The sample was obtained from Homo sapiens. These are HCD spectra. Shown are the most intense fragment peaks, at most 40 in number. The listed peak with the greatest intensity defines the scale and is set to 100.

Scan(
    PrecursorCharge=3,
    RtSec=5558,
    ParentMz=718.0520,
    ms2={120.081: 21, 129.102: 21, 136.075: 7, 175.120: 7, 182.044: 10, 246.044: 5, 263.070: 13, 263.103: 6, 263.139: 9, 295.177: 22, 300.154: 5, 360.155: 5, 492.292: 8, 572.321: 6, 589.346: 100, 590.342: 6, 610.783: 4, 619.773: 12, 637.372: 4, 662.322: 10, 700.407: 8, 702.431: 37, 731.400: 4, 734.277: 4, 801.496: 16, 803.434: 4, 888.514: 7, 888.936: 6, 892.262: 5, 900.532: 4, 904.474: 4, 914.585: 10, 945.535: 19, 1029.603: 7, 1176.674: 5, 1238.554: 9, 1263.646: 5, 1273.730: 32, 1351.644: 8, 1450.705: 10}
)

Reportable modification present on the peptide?
Yes. Modification list: oxidation on M2.

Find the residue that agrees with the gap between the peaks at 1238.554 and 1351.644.
The observed gap, 113.090, agrees with the residue mass of leucine or isoleucine (L/I), 113.084.

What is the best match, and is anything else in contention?
DM[+15.9949]NGLGFKPFDLVIPFAVR, high

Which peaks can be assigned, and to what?
589.346 → y5
702.431 → y6
1273.730 → y11
295.177 → y5 2+
120.081 → imm(F)
945.535 → y17 2+
801.496 → y7
263.070 → b2
619.773 → b11 2+
914.585 → y8
1450.705 → b13
1238.554 → b11
1351.644 → b12
492.292 → y4
175.120 → y1
888.514 → y16 2+
1029.603 → y9
572.321 → y5-NH3
263.103 → internal FD
360.155 → internal PFD
1176.674 → y10
734.277 → b7-NH3
637.372 → y11 2+
610.783 → b11-H2O 2+

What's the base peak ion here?
For m/z 589.346, the assignment is y5: the last 5 residues (PFAVR), charge 1+.